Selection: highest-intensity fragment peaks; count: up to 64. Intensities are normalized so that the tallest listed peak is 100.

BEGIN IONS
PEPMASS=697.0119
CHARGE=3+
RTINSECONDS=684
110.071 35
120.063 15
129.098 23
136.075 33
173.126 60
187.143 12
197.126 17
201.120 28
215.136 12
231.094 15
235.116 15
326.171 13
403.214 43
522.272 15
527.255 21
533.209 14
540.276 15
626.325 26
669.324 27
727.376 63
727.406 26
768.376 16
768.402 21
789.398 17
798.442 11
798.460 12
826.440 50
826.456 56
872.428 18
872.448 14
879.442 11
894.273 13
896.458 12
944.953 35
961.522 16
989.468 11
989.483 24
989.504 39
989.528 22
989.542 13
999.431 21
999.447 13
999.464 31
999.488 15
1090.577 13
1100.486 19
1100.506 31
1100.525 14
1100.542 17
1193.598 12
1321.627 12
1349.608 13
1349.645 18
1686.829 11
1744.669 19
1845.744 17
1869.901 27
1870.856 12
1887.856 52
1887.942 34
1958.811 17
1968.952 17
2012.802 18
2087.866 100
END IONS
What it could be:
  TVPRSGEVYTCQVEHPSVT (0.99)
Mods: none | Theoretical neutral mass: 2087.9946 Da | Error: +9.2 ppm | Bonds covered: 12 of 18 | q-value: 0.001 | Neutral mass: 2088.014 Da | Residues whose order the peaks leave open: T1-V2, P3-E7, P16-S17
Fragment assignments: [(120.063, "y1 +T"), (403.214, "y4 +PSV"), (540.276, "y5 +H"), (669.324, "y6 +E"), (768.376, "y7 +V"), (896.458, "y8 +Q"), (999.464, "y9 +C"), (1100.506, "y10 +T"), (944.953, "y17^2"), (201.120, "b2 +TV"), (727.376, "b7"), (826.440, "b8 +V"), (989.504, "b9 +Y"), (1090.577, "b10 +T"), (1193.598, "b11 +C"), (1321.627, "b12 +Q"), (1686.829, "b15 +VEH"), (1870.856, "b17 +PS"), (522.272, "y5-18"), (326.171, "y6-18^2"), (879.442, "y8-17"), (173.126, "a2"), (798.442, "a8"), (961.522, "a9"), (197.126, "int(VP)"), (235.116, "int(HP)"), (527.255, "int(PRSGE)"), (626.325, "int(PRSGEV)"), (110.071, "immonium H"), (136.075, "immonium Y")]

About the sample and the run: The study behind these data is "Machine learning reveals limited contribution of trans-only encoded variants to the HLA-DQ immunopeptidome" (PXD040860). This one is from Homo sapiens. The sample: run type: fraction series; strain: IHW09060; material: HLA-homozygous B lymphoblastoid cells; medium: RPMI with 15% fetal bovine serum and sodium pyruvate; extract: HLA-DQ-bound peptides (SPVL3 antibody affinity eluate); fraction: RP-HPLC fraction 19. The spectra come from peptides that were not subjected to protease digestion. Source instrument: TripleTOF 5600.